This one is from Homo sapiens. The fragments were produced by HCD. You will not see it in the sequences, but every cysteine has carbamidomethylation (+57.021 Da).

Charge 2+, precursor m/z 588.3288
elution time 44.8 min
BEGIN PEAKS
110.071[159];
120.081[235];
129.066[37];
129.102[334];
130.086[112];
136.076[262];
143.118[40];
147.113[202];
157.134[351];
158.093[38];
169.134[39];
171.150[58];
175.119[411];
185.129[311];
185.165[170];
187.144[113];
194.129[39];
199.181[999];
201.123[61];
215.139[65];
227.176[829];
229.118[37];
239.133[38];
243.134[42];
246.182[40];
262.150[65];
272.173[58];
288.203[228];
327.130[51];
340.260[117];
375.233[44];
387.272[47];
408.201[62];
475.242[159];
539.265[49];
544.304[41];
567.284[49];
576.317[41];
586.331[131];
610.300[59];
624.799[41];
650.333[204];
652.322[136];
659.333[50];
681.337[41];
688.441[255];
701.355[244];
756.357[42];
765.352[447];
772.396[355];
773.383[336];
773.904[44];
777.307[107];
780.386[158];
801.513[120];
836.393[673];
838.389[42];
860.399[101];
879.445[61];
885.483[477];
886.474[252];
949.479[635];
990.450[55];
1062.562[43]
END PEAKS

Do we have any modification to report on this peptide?
Yes, oxidation on M7.

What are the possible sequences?
LLLADQM[Oxidation]ISR
Match confidence: confident

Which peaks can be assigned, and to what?
m/z 199.181: a2
m/z 227.176: b2
m/z 836.393: y7
m/z 949.479: y8
m/z 885.483: y8-CH4SO
m/z 765.352: y6
m/z 175.119: y1
m/z 772.396: y7-CH4SO
m/z 157.134: internal-LA-CO
m/z 185.129: internal-LA
m/z 701.355: y6-CH4SO
m/z 650.333: y5
m/z 475.242: y8^2
m/z 586.331: y5-CH4SO
m/z 340.260: b3
m/z 262.150: y2
m/z 201.123: internal-IS
m/z 375.233: y3
m/z 1062.562: y9
m/z 158.093: y1-NH3